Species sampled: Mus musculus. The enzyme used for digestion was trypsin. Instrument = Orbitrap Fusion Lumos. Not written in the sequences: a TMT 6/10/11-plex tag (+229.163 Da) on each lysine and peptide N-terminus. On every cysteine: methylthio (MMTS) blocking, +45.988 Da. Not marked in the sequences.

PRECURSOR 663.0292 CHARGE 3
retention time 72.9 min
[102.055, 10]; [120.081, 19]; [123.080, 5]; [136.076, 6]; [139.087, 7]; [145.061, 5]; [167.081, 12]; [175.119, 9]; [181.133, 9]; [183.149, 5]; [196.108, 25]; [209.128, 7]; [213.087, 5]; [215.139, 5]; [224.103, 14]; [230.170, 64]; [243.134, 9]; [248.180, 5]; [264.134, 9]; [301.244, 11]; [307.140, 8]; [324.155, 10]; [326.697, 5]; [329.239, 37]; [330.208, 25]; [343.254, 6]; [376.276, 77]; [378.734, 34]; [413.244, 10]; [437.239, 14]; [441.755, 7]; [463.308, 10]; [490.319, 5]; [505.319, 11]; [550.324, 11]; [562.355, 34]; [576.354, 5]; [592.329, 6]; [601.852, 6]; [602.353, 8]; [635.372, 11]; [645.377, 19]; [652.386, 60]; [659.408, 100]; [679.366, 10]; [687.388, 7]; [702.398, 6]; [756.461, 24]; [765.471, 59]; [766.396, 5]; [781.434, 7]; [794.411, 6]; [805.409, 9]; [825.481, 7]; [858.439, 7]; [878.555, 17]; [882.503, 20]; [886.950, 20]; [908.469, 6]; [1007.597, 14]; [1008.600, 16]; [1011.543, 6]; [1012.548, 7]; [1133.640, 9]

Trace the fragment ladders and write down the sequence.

The precursor at m/z 663.0292, charge 3+, has a neutral mass of 1986.066 Da.

y series, C-terminal residue first, counted from water plus a proton (19.018):
y1 376.276: +357.258 = K(+229.16)
y2 562.355: +186.079 = W
y3 659.408: +97.053 = P
y4 756.461: +97.053 = P
What is left from the last y ion to MH+: 1230.61 = residues left unassigned

b series read N-terminus first; origin at a proton (1.007):
b1 329.239: +328.232 = V with the terminal +229.16
b? 652.386: +323.147 = possibly H + W (order not shown)
b? 765.471: +113.085 = L/I
b? 878.555: +113.084 = L/I
b? 1007.597: +129.042 = E

From b 1007.597, y 756.461 and the neutral mass: 224.02 = residues left unassigned

What the steps support is V<323.147>LLE<224.02>PPWK; they leave the rest open. L = Leu or Ile.

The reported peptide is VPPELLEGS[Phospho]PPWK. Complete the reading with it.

Gap 323.147 -> PPE (323.148)
Gap 224.02 -> GS[Phospho] (224.020)
The peptide's calculated mass is 1986.063 Da.

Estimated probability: 0.99
Peak annotations: imm E (102.055), internal-EL-CO (215.139), whole tag (230.170), internal-EL (243.134), a(1)+ (301.244), internal-PPE (324.155), b(1)+ (329.239), y(3)++ (330.208), y(1)+ (376.276), y(4)++ (378.734), y(5)-H3PO4++ (413.244), internal-PPEL (437.239), y(6)-H3PO4++ (441.755), internal-PPELL (550.324), y(2)+ (562.355), b(4)+ (652.386), y(3)+ (659.408), internal-PPELLE (679.366), y(4)+ (756.461), b(5)+ (765.471), y(5)-H3PO4+ (825.481), b(6)+ (878.555), y(6)-H3PO4+ (882.503), b(7)+ (1007.597), b(7)+ M+1 (1008.600), y(7)-H3PO4+ (1011.543), y(7)-H3PO4+ M+1 (1012.548), b(9)-H3PO4+ (1133.640)